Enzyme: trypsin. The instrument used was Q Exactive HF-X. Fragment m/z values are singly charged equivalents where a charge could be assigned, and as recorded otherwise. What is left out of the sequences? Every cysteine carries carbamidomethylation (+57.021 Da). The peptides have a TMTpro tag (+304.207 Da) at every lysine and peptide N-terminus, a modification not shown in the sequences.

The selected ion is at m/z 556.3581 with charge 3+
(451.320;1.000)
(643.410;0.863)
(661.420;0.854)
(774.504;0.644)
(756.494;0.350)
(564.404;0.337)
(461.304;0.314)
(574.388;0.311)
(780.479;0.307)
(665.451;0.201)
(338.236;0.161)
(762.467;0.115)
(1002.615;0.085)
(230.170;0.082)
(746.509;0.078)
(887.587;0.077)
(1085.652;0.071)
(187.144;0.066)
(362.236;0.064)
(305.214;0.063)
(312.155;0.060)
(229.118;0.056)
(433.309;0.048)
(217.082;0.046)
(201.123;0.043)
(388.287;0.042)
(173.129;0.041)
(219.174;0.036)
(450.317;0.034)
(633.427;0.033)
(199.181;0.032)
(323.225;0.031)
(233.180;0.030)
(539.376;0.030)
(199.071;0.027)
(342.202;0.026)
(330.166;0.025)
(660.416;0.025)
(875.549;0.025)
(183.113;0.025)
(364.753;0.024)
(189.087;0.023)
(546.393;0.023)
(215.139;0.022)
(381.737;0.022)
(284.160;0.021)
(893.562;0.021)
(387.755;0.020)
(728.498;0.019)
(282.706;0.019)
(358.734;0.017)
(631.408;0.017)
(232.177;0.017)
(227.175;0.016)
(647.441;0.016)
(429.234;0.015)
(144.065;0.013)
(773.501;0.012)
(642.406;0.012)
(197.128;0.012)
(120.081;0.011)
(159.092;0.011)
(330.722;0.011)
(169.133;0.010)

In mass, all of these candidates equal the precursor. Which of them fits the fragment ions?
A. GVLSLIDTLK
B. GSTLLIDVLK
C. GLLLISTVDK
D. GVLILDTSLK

Answer: A (GVLSLIDTLK).

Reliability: 99%
Explained peaks: 451.320 y1, 564.404 y2, 282.706 y2²⁺, 665.451 y3, 780.479 y4, 893.562 y5, 362.236 b1, 461.304 b2, 574.388 b3, 661.420 b4, 774.504 b5, 887.587 b6, 1002.615 b7, 647.441 y3-H2O, 762.467 y4-H2O, 381.737 y4-H2O²⁺, 875.549 y5-H2O, 643.410 b4-H2O, 756.494 b5-H2O, 1085.652 b8-H2O, 433.309 a2, 546.393 a3, 633.427 a4, 746.509 a5, 173.129 internal-LS-CO, 183.113 internal-LS-H2O, 187.144 internal-TL-CO, 189.087 internal-DT-CO, 197.128 internal-TL-H2O, 199.071 internal-DT-H2O, 199.181 internal-LI-CO, 201.123 internal-LS, 215.139 internal-TL, 217.082 internal-DT, 227.175 internal-LI, 229.118 internal-ID, 312.155 internal-IDT-H2O, 330.166 internal-IDT, 342.202 internal-LID, 429.234 internal-SLID, 305.214 tag ion